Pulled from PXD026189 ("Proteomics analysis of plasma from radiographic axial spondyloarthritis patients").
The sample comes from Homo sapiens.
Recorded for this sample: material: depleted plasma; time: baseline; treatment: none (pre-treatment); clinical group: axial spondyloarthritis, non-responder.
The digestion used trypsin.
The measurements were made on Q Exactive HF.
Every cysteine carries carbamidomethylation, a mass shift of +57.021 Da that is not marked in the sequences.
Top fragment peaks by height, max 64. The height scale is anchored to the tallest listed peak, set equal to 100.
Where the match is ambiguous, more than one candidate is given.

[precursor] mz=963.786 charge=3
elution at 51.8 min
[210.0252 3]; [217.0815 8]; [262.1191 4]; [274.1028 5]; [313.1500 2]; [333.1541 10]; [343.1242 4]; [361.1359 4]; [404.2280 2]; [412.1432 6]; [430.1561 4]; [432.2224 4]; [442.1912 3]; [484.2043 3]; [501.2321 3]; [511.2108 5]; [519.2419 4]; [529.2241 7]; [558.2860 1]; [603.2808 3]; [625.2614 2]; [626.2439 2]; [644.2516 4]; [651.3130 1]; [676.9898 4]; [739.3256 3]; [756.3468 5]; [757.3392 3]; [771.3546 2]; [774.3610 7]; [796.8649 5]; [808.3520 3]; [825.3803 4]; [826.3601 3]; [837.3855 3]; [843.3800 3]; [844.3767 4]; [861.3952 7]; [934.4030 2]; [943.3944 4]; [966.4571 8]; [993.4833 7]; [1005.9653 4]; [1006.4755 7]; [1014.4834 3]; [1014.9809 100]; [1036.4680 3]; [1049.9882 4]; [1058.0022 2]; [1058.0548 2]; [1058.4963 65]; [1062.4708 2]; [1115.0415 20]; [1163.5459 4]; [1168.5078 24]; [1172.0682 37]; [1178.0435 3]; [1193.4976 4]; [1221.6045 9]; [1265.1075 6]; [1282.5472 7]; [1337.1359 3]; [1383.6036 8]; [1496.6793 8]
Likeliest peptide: SEGSSVNLSPPLEQCVPDRGQ[Deamidated]QYQGR
Confidence: 75%
Could also be: SEGSSVNLSPPLEQCVPDRGQQYQ[Deamidated]GR [10%]; SEGSSVNLSPPLEQCVPDRGQQ[Deamidated]YQGR [10%]
Taxon: Homo sapiens
Peak identities, taking the likeliest candidate:
* 651.3130 = y5
* 837.3855 = y7
* 993.4833 = y8
* 603.2808 = y10++
* 796.8649 = y13++
* 966.4571 = y16++
* 1014.9809 = y17++
* 1058.4963 = y18++
* 1115.0415 = y19++
* 1172.0682 = y20++
* 1221.6045 = y21++
* 1265.1075 = y22++
* 1337.1359 = y24++
* 217.0815 = b2
* 274.1028 = b3
* 361.1359 = b4
* 774.3610 = b8
* 861.3952 = b9
* 1005.9653 = y17-H2O++
* 1006.4755 = y17-NH3++
* 1049.9882 = y18-NH3++
* 1163.5459 = y20-NH3++
* 343.1242 = b4-H2O
* 430.1561 = b5-H2O
* 529.2241 = b6-H2O
* 644.2516 = b7-NH3
* 756.3468 = b8-H2O
* 757.3392 = b8-NH3
* 843.3800 = b9-H2O
* 844.3767 = b9-NH3